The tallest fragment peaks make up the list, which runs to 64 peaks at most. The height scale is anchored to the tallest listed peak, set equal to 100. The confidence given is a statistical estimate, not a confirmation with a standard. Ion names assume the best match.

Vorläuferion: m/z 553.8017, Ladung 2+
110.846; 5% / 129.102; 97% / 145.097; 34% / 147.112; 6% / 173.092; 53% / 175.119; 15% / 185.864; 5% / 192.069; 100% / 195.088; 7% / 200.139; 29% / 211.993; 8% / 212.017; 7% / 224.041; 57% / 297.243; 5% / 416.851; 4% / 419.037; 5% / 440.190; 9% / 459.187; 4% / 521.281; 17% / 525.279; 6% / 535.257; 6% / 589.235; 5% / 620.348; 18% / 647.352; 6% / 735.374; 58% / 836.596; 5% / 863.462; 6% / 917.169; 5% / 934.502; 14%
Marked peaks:
145.097: a2
173.092: b2
175.119: y1
521.281: y4
620.348: y5
735.374: y6
863.462: y7
934.502: y8
Likeliest peptide: TAAKDVFQAR (0.99)
Modified residues: none
Elemental formula: C48H79N15O15
Calculated monoisotopic mass: 1105.5880 Da
Mass error: +0.8 ppm
Bonds covered: 6 of 9
Protein match: Aconitate hydratase A (citB, P09339)
Organism: Bacillus subtilis

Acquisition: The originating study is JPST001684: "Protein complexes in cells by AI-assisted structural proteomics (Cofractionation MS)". This one is from Bacillus subtilis subsp. subtilis str. 168. Protein cleavage by trypsin. MS used: Q Exactive.